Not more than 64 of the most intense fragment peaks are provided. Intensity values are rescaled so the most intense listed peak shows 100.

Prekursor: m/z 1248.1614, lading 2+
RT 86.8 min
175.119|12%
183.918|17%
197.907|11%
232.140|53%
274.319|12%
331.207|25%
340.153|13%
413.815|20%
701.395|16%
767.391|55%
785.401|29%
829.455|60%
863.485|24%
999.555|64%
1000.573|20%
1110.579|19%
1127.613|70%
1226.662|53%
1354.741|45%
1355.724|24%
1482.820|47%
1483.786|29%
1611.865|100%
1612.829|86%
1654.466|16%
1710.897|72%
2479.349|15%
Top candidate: ELDLSNLVEQQVQGIQQEIVGR, 99%
Elemental formula: C106H179N31O38
Cleavages seen: 12 of 21
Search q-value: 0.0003
Taxon: Drosophila melanogaster
Observed mass: 2494.308 Da
Ion assignments:
* 175.119 = y1
* 232.140 = y2
* 331.207 = y3
* 340.153 = b3-H2O
* 701.395 = y6
* 767.391 = b7-H2O
* 785.401 = b7
* 829.455 = y7
* 999.555 = y9
* 1110.579 = y10-NH3
* 1127.613 = y10
* 1226.662 = y11
* 1354.741 = y12
* 1482.820 = y13
* 1611.865 = y14
* 1710.897 = y15

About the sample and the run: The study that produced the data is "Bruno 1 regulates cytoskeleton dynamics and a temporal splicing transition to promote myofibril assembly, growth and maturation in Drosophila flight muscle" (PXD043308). Biological source: Drosophila melanogaster. Sample details: material: flight muscle. Protease for the digest: trypsin. Spectra were recorded on Q Exactive HF using HCD fragmentation.